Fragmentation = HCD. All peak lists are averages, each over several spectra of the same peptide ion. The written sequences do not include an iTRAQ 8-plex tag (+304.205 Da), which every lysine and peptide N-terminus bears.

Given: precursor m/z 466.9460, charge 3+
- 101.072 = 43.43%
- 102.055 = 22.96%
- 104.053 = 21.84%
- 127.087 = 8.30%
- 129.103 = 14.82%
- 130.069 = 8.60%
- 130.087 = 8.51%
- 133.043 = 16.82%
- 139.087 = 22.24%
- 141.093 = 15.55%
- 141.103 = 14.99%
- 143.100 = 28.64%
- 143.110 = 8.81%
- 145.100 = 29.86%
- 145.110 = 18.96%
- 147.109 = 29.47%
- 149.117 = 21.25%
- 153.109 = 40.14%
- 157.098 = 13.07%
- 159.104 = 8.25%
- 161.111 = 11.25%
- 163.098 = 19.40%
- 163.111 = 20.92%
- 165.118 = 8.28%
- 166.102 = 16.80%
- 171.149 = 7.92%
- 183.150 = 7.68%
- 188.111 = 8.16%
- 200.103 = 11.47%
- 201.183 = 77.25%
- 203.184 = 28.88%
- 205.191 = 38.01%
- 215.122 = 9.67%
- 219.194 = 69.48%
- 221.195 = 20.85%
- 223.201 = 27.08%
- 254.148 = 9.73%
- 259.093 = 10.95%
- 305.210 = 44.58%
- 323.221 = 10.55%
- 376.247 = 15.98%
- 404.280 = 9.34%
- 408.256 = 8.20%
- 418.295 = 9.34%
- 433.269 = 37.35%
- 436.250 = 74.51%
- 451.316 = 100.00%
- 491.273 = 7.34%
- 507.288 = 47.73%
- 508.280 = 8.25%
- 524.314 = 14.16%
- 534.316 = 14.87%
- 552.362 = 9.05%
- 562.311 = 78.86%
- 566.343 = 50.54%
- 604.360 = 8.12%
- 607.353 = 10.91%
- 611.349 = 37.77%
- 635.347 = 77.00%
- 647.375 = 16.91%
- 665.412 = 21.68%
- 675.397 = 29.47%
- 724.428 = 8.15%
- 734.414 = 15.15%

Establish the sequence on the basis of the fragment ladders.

From precursor m/z 466.9460 and charge 3+, the neutral mass comes to 1397.816 Da.

y series, C-terminal residue first, counted from water plus a proton (19.018):
y1 451.316: +432.298 = K(+304.21)
y2 566.343: +115.027 = D
y3 665.412: +99.069 = V
The whole peptide (MH+) lies 733.41 above the last y ion, matching an unread stretch

From the N-terminus, the b series, with one proton (1.007) as its origin:
b1 436.250: +435.243 = M with the terminal +304.21
b2 507.288: +71.038 = A
b3 635.347: +128.059 = Q
b4 734.414: +99.067 = V
The gap from the last b ion to the whole peptide (MH+, less water) is 646.40, which corresponds to an unread stretch

MAQVVDK is the matched peptide, and its calculated mass is 1397.816 Da.

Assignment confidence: near certain, 99%
Assigned peaks: 101.072 -> Imm-Q, 104.053 -> Imm-M, 305.210 -> cleaved tag, 408.256 -> a1, 436.250 -> b1, 451.316 -> y1, 507.288 -> b2, 566.343 -> y2, 607.353 -> a3, 635.347 -> b3, 665.412 -> y3, 734.414 -> b4